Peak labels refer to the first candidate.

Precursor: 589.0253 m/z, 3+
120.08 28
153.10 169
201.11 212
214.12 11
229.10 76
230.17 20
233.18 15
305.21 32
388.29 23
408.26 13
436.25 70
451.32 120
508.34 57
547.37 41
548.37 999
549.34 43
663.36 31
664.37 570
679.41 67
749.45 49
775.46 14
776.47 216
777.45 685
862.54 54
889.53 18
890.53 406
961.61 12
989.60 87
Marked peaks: 201.11 (int PM-CO), 229.10 (int PM), 305.21 (whole tag), 408.26 (a1), 436.25 (b1), 451.32 (y1), 548.37 (y2), 549.34 (b2), 664.37 (b3), 679.41 (y3), 749.45 (a4), 776.47 (y4), 777.45 (b4), 862.54 (a5), 890.53 (b5), 961.61 (a6), 989.60 (b6)
Leading candidate: (+304.21)-MLDLLVPMPK(+304.21) (99%)
PTMs: a TMTpro tag on the N-terminus and a TMTpro tag on K10
Chemical formula: C69[13C]14H143N13[15N]4O19S2
Calculated mass: 1764.0539 Da
Mass error: +0.1 ppm
Precursor neutral mass: 1764.054 Da
Order not shown by the fragments: none

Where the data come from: Organism(s): Rattus norvegicus. The sample: material: hippocampus; time: aged (70 weeks old at start); tmt mix: ethanol gavage and water gavage rats; fraction: 23. Cleavage enzyme: trypsin. MS used: Q Exactive HF.